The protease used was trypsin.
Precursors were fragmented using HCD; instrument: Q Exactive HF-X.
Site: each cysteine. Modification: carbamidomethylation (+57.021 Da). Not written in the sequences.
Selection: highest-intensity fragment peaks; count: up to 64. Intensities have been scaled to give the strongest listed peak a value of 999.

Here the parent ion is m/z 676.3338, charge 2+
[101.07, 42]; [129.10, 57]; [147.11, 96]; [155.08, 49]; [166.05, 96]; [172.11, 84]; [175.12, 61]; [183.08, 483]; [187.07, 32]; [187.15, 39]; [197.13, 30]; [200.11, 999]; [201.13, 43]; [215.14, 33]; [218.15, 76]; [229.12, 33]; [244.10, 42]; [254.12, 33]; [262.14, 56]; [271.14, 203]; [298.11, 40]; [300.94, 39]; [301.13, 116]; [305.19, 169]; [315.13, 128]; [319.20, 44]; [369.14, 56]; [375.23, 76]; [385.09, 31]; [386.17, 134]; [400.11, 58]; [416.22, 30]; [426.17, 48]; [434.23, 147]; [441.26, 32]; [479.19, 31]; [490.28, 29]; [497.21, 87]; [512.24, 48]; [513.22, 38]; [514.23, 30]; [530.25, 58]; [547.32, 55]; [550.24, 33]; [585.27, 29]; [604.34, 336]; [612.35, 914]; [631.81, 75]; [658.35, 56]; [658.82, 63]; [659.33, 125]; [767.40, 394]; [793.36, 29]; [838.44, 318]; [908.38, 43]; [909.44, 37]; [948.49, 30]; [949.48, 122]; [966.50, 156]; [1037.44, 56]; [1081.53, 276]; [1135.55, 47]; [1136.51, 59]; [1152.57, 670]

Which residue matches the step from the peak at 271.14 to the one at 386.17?
Gap of 115.03 observed, consistent with residue mass 115.03 for aspartate (D).

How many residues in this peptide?
Length: 13 residues.

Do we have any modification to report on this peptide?
Negative.

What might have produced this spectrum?
AQADQAYGLESAK
Confidence: high

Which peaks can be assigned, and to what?
147.11 y1; 218.15 y2; 305.19 y3; 434.23 y4; 547.32 y5; 604.34 y6; 767.40 y7; 838.44 y8; 966.50 y9; 1081.53 y10; 1152.57 y11; 200.11 b2; 271.14 b3; 386.17 b4; 514.23 b5; 585.27 b6; 129.10 y1-H2O; 201.13 y2-NH3; 416.22 y4-H2O; 948.49 y9-H2O; 949.48 y9-NH3; 631.81 y12-H2O^2; 183.08 b2-NH3; 254.12 b3-NH3; 369.14 b4-NH3; 497.21 b5-NH3; 172.11 a2; 187.07 AD internal; 244.10 DQ internal; 315.13 QAD internal; 101.07 imm Q

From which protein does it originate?
Flotillin family protein (RAK27_01055, A0AAW9JY12, Carnobacterium maltaromaticum), residues 264 to 276.

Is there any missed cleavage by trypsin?
Count: 0.

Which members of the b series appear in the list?
b2, b3, b4, b5 and b6.